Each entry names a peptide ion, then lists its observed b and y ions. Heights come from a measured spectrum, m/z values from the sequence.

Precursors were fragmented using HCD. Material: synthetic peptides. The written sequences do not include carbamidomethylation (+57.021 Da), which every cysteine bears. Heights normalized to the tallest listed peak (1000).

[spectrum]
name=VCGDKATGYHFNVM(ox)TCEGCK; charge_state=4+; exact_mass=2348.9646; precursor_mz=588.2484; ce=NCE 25
260.106 227 <b2>
307.143 55 <y2>
316.147 32 <b6++>
327.123 112 <y5++>
364.165 274 <y3>
377.647 167 <y6++>
412.854 21 <b11+++>
432.155 30 <b4>
450.868 269 <b12+++>
451.164 84 <y7++>
483.891 263 <b13+++>
493.208 480 <y4>
500.698 56 <y8++>
532.903 480 <b14+++>
545.243 136 <b10++>
566.585 259 <b15+++>
618.777 21 <b11++>
640.280 39 <y16+++>
653.238 430 <y5>
675.798 465 <b12++>
697.629 558 <y18+++>
725.333 1000 <b13++>
750.973 550 <y19+++>
754.286 824 <y6>
798.850 297 <b14++>
809.826 57 <y13++>
849.374 116 <b15++>
860.350 75 <y14++>
895.868 47 <y15++>
901.321 86 <y7>
929.389 25 <b16++>
952.419 33 <b9>
1000.390 23 <y8>

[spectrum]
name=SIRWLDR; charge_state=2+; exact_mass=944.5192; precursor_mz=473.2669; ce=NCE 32
175.119 1000 <y1>
201.123 138 <b2>
290.146 64 <y2>
357.224 172 <b3>
373.209 68 <y5++>
386.211 21 <b6++>
403.230 100 <y3>
429.751 9 <y6++>
543.304 59 <b4>
589.309 414 <y4>
656.388 116 <b5>
771.415 770 <b6>

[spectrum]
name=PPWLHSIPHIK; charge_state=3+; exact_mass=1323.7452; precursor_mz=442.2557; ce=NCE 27
147.113 265 <y1>
195.113 28 <b2>
247.658 92 <y4++>
260.197 224 <y2>
316.171 349 <b5++>
347.716 27 <y6++>
359.687 377 <b6++>
381.192 35 <b3>
397.256 51 <y3>
416.229 210 <b7++>
464.756 34 <b8++>
472.787 59 <y8++>
494.309 827 <y4>
533.285 341 <b9++>
565.827 115 <y9++>
589.827 33 <b10++>
607.393 87 <y5>
614.353 1000 <y10++>
631.335 53 <b5>
694.425 300 <y6>
718.367 121 <b6>
831.451 288 <b7>
944.568 88 <y8>

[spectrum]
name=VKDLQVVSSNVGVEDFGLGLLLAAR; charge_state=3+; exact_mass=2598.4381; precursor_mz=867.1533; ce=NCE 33
175.119 429 <y1>
317.193 147 <y3>
430.277 210 <y4>
543.361 348 <y5>
683.409 171 <b6>
713.467 1000 <y7>
782.477 271 <b7>
826.551 228 <y8>
883.572 831 <y9>
972.507 129 <b19++>
1030.641 330 <y10>
1070.584 319 <b10>
1145.668 341 <y11>
1226.674 145 <b12>
1274.710 594 <y12>
1430.800 321 <y14>

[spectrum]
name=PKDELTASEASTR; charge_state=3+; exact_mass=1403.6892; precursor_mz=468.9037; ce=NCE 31
175.119 126 <y1>
217.622 22 <y4++>
226.155 61 <b2>
276.167 88 <y2>
282.143 23 <y5++>
292.158 29 <b5++>
325.659 91 <y6++>
341.182 35 <b3>
342.682 31 <b6++>
363.199 466 <y3>
378.200 106 <b7++>
421.716 43 <b8++>
434.236 1000 <y4>
468.243 142 <y9++>
470.225 75 <b4>
486.238 61 <b9++>
563.278 471 <y5>
615.796 74 <b12++>
650.310 765 <y6>
684.356 120 <b6>
721.348 309 <y7>
755.393 121 <b7>
822.395 66 <y8>
842.425 38 <b8>

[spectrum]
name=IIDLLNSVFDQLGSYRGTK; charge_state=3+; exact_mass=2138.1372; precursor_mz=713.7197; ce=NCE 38
147.113 123 <y1>
227.175 539 <b2>
342.202 1000 <b3>
455.286 126 <b4>
624.346 108 <y5>
636.323 109 <y11++>
711.378 101 <y6>
768.400 624 <y7>
786.394 92 <y14++>
881.484 250 <y8>
1009.543 465 <y9>
1124.569 368 <y10>
1271.638 701 <y11>
1370.706 133 <y12>
1457.738 146 <y13>
1571.781 118 <y14>

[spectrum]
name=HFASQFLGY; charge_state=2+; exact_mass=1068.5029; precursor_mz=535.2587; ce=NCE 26
182.081 512 <y1>
239.103 809 <y2>
285.135 46 <b2>
286.135 33 <b5++>
352.187 107 <y3>
356.172 23 <b3>
359.669 139 <b6++>
416.211 58 <b7++>
443.204 18 <b4>
444.722 45 <b8++>
499.255 21 <y4>
571.262 391 <b5>
627.314 3 <y5>
718.331 1000 <b6>
785.383 4 <y7>
831.415 650 <b7>
888.436 340 <b8>

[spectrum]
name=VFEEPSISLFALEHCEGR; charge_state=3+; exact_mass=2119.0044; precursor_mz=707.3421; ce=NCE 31
175.119 44 <y1>
181.095 7 <y3++>
232.140 125 <y2>
247.144 612 <b2>
329.640 26 <y5++>
361.183 39 <y3>
376.187 226 <b3>
450.703 12 <y7++>
486.222 30 <y8++>
505.229 51 <b4>
521.214 130 <y4>
559.756 64 <y9++>
616.298 69 <y10++>
658.273 301 <y5>
659.814 245 <y11++>
716.356 130 <y12++>
759.872 117 <y13++>
787.315 279 <y6>
808.398 1000 <y14++>
872.920 129 <y15++>
900.399 294 <y7>
937.441 182 <y16++>
971.436 396 <y8>
973.454 48 <b17++>
1010.975 37 <y17++>
1118.505 414 <y9>
1231.589 103 <y10>
1318.621 248 <y11>
1431.705 39 <y12>
1518.737 27 <y13>
1615.790 13 <y14>

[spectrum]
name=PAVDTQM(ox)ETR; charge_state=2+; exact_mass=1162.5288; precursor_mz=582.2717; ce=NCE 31
169.097 1000 <b2>
175.119 106 <y1>
268.166 247 <b3>
276.167 170 <y2>
383.193 147 <b4>
552.245 129 <y4>
781.351 363 <y6>
896.378 652 <y7>
995.446 677 <y8>
1066.483 283 <y9>

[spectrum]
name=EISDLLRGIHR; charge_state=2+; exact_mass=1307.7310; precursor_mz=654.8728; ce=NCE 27
175.119 719 <y1>
243.134 22 <b2>
312.178 51 <y2>
319.696 20 <y5++>
376.238 22 <y6++>
432.780 1000 <y7++>
445.193 40 <b4>
482.283 134 <y4>
490.293 37 <y8++>
533.809 51 <y9++>
567.817 33 <b10++>
590.352 462 <y10++>
827.462 51 <b7>
997.568 58 <b9>
1134.627 501 <b10>

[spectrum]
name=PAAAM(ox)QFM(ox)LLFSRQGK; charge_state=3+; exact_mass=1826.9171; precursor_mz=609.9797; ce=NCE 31
147.113 399 <y1>
169.097 454 <b2>
204.134 44 <y2>
240.134 254 <b3>
288.167 48 <y5++>
361.701 51 <y6++>
418.243 173 <y7++>
548.303 58 <y9++>
575.326 308 <y5>
586.265 193 <b6>
621.837 59 <y10++>
722.394 1000 <y6>
733.334 236 <b7>
794.902 215 <y13++>
830.421 258 <y14++>
835.478 350 <y7>
865.939 250 <y15++>
880.369 88 <b8>
948.562 352 <y8>

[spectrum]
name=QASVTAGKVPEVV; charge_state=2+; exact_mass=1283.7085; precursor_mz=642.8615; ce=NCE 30
118.086 111 <y1>
200.103 634 <b2>
217.155 289 <y2>
287.135 199 <b3>
346.197 22 <y3>
386.203 70 <b4>
443.250 1000 <y4>
487.251 36 <b5>
534.788 89 <b11++>
542.318 143 <y5>
543.314 15 <y11++>
558.288 30 <b6>
584.322 64 <b12++>
670.413 57 <y6>
727.435 304 <y7>
743.405 56 <b8>
798.472 287 <y8>
842.473 267 <b9>
899.520 555 <y9>
998.588 91 <y10>
1068.568 115 <b11>
1085.620 241 <y11>
1156.657 35 <y12>
1167.637 29 <b12>